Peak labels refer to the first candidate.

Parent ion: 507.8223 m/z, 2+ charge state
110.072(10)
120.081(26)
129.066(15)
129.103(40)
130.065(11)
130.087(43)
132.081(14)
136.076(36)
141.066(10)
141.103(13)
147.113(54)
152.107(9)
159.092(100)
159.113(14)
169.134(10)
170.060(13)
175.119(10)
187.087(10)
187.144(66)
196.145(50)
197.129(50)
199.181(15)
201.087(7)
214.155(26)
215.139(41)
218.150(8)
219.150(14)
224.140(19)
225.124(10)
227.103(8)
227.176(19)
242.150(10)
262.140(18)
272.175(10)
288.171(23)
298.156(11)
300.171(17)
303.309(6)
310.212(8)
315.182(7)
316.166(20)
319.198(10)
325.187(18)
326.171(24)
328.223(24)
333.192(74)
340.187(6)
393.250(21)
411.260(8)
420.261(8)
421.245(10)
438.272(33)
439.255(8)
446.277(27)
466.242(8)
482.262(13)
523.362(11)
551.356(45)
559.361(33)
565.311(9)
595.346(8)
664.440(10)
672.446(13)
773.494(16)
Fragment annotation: 129.103 -> y1-H2O+ | 130.087 -> y1-NH3+ | 147.113 -> y1+ | 159.092 -> W immonium | 187.144 -> int. LT-CO | 197.129 -> int. LT-H2O | 199.181 -> int. LL-CO | 214.155 -> a2+ | 215.139 -> int. LT | 224.140 -> b2-H2O+ | 225.124 -> b2-NH3+ | 227.176 -> int. LL | 242.150 -> b2+ | 272.175 -> int. LW-CO | 300.171 -> int. LW | 310.212 -> int. LTL-H2O | 315.182 -> y2-H2O+ | 316.166 -> y2-NH3+ | 325.187 -> b3-H2O+ | 326.171 -> b3-NH3+ | 328.223 -> int. LTL | 333.192 -> y2+ | 438.272 -> b4-H2O+ | 439.255 -> b4-NH3+ | 446.277 -> y3+ | 551.356 -> b5-H2O+ | 559.361 -> y4+ | 664.440 -> b6-H2O+ | 672.446 -> y5+ | 773.494 -> y6+
Best match: QLTLLLWK 99%
PTMs: none | Calculated mass: 1013.6274 Da | Precursor mass error: +2.7 ppm | Bond coverage: 6 of 7 | Organism: Mus musculus

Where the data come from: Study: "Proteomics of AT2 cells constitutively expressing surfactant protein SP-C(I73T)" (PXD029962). The sample was taken from Mus musculus. Sample details: strain: C57BL/6J; material: isolated lung alveolar type 2 cells; genotype: wild type (WT/CreERT). The sample was digested using trypsin. Fragmentation was carried out by HCD, with Q Exactive HF as the instrument.